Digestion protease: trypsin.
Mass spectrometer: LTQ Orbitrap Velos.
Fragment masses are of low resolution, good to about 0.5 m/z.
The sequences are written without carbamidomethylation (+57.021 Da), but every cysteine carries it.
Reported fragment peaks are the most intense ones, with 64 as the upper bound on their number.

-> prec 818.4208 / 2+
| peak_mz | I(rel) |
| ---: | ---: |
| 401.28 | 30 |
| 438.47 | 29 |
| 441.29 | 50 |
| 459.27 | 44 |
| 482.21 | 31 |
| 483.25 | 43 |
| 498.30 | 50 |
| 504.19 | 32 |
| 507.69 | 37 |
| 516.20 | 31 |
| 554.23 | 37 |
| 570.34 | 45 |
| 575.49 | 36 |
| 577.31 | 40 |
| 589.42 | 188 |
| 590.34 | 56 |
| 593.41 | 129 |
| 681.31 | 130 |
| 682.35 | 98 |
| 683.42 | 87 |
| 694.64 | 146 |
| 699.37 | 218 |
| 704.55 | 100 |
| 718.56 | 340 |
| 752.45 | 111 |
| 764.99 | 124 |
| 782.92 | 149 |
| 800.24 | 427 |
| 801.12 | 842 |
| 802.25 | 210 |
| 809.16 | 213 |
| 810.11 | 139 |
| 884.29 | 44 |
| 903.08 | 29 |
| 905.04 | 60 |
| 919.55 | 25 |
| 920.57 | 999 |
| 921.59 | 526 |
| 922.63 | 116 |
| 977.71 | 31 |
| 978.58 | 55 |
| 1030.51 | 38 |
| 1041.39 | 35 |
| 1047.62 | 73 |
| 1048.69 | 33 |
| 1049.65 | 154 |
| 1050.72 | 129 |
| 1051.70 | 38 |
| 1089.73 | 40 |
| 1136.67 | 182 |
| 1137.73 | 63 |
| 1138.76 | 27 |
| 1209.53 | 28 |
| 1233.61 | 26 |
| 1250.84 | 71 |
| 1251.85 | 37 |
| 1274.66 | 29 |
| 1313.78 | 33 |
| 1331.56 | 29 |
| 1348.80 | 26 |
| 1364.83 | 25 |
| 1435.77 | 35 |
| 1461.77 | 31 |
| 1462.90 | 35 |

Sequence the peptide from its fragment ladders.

From precursor m/z 818.4208 and charge 2+, the neutral mass comes to 1634.827 Da.

In the y series, reading runs from the C-terminus and begins at water plus a proton (19.018):
y(n) 401.28: +382.26 = residues left unassigned
y(n) 589.42: +188.14 = a gap that fits G + M, or S + T (order open)
y(n) 752.45: +163.03 = Y
y(n) 920.57: +168.12 = a gap that fits A + P (order open)
y(n) 1049.65: +129.08 = E
y(n) 1136.67: +87.02 = S
y(n) 1250.84: +114.17 = N
y(n) 1364.83: +113.99 = N
y(n) 1435.77: +70.94 = A
Subtracting the last y ion from MH+: 200.06 = a gap that fits A + E, or L/I + S, or T + V (order open)

From the N-terminus, the b series, with one proton (1.007) as its origin:
b(n) 1047.62: +1046.61 = residues left unassigned
b(n) 1348.80: +301.18 = a gap that fits D + W (order open)
b(n) 1461.77: +112.97 = L/I
What is left from the last b ion to MH+ less water: 156.05 = R

Given the precursor mass, the b ion at 1348.80 and the y ion at 401.28 break bonds that are 113.24 apart: L/I

So far the sequence reads (200.06 Da)ANNSE(168.12 Da)Y(188.14 Da)LLR, with masses in place of the unread parts. Any L could be I.

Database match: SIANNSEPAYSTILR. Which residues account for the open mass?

SI accounts for the 200.06 gap (calc. 200.116).
PA accounts for the 168.12 gap (calc. 168.090).
ST accounts for the 188.14 gap (calc. 188.080).
Calculated mass 1634.826 Da; observed 1634.827 Da.

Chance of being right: 99%
Peak annotations:
401.28  y3
482.21  b5-H2O
483.25  b5-NH3
570.34  b6-NH3
589.42  y5
590.34  y5 iso1
699.37  b7-NH3
718.56  y13++
752.45  y6
920.57  y8
921.59  y8 iso1
1030.51  b10-NH3
1047.62  b10
1048.69  b10 iso1
1049.65  y9
1050.72  y9 iso1
1136.67  y10
1137.73  y10 iso1
1233.61  y11-NH3
1250.84  y11
1251.85  y11 iso1
1348.80  b13
1364.83  y12
1435.77  y13
1461.77  b14
1462.90  b14 iso1